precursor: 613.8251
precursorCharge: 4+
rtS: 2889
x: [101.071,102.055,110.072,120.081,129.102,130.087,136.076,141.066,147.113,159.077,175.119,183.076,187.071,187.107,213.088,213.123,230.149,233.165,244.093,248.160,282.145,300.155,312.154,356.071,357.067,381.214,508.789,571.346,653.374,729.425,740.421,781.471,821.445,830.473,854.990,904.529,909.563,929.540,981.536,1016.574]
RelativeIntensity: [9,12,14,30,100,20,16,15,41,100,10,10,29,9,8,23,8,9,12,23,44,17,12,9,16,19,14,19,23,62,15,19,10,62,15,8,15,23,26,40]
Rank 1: DATNDQVTKDAAEAIKKHNVGVK
Assignment confidence: highly likely, 90%
Modifications: none
Precursor mass error: -0.2 ppm
Bond coverage: 8 of 22
Protein: Isocitrate dehydrogenase [NADP] cytoplasmic (IDH1, O75874)
Protein positions: 50-72
Protein's organism: Homo sapiens
Precursor neutral mass: 2451.271 Da
Peak labels: 101.071 [immonium Q]; 102.055 [immonium E]; 110.072 [immonium H]; 129.102 [y1-H2O]; 130.087 [y1-NH3]; 147.113 [y1]; 159.077 [a2]; 187.071 [b2]; 653.374 [y6]; 740.421 [y14²⁺]; 781.471 [y7]; 854.990 [y16²⁺]; 904.529 [y17²⁺]; 909.563 [y8]

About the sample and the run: Source species: Homo sapiens. The sample: material: peripheral blood mononuclear cells; treatment: inflammatory stimulation; extract: cytoplasmic protein fraction; method: Q Exactive, shotgun LC-MS/MS. The proteins were cleaved with trypsin. Peptide fragmentation: HCD.